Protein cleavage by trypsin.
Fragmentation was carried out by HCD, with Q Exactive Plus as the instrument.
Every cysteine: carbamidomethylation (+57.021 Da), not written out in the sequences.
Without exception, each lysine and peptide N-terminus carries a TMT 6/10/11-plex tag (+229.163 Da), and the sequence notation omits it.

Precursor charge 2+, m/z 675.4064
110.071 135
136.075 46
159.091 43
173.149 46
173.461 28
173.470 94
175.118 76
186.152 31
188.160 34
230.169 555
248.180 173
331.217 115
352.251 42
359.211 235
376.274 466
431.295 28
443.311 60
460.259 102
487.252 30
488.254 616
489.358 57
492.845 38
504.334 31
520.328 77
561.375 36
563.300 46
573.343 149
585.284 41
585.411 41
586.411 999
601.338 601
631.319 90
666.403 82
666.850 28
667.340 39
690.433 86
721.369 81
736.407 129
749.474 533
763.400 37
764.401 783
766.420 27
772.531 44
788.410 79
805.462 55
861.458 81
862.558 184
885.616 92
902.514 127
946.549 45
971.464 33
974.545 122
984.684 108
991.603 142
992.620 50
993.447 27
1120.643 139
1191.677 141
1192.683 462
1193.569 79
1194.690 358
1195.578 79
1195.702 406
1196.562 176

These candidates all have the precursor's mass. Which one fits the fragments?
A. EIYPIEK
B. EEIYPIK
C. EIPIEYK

The answer is EEIYPIK, option B. b and y ion matches: 4 for A, 12 for B and 4 for C.

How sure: 99%
Assignments: 376.274 = y1; 489.358 = y2; 586.411 = y3; 749.474 = y4; 862.558 = y5; 991.603 = y6; 359.211 = b1; 488.254 = b2; 601.338 = b3; 764.401 = b4; 861.458 = b5; 974.545 = b6; 331.217 = a1; 460.259 = a2; 573.343 = a3; 736.407 = a4; 666.403 = precursor-H2O++; 136.075 = imm(Y); 230.169 = tag ion